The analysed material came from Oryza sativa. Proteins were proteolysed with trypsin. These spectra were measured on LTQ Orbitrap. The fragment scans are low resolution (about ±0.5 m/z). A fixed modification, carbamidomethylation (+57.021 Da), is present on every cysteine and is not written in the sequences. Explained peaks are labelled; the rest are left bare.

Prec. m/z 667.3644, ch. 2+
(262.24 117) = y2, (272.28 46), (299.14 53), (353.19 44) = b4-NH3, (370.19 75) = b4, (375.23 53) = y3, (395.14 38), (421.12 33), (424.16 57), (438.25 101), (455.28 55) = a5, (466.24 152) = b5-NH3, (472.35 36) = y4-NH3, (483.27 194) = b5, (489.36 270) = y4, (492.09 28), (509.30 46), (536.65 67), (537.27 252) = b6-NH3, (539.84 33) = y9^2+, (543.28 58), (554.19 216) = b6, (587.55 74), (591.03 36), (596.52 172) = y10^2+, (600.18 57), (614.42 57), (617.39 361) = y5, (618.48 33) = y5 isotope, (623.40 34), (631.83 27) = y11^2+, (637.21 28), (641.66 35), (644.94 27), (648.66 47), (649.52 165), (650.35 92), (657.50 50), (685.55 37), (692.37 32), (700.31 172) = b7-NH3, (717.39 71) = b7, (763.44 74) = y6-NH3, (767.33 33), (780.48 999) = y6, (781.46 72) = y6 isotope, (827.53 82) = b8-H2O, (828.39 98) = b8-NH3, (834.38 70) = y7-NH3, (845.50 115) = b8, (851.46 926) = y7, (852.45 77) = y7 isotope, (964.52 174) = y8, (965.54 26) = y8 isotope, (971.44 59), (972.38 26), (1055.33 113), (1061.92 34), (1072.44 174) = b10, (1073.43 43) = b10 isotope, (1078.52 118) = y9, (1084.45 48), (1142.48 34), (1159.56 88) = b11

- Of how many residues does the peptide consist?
  12 amino acid residues.

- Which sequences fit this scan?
  AALNLAYQNLSR
Reliability: 99%
Alternatives: -

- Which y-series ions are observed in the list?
  y2, y3, y4, y5, y6, y7, y8, y9, y10 and y11.

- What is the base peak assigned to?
  The peak at m/z 780.48 comes from y6, that is, the last 6 residues (YQNLSR), charge 1+.